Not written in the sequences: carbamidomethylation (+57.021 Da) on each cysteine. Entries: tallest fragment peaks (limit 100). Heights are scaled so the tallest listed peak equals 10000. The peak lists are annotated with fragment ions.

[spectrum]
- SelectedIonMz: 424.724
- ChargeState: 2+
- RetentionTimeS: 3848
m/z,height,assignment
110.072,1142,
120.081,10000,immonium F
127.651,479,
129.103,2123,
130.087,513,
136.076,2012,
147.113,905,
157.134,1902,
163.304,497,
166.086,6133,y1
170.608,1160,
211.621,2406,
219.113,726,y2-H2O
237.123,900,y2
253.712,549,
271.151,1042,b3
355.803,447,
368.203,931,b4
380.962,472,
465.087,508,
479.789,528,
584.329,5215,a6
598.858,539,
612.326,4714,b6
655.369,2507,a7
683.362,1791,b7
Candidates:
* RGGPPFAF: 98%
Modified residues: none; Chemical formula: C41H57N11O9; Monoisotopic mass: 847.4341 Da; Share of listed intensity explained: 68%; Backbone bonds with an ion: 4 of 7; Peptide ends: one end was not made by the enzyme

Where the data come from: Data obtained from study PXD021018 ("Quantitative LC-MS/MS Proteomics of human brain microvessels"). Sample species: Homo sapiens. Recorded for this sample: material: brain microvessels; extract: tryptic peptides (FASP). Proteolysis was carried out with trypsin. MS2 spectra: HCD, acquired on Q Exactive HF.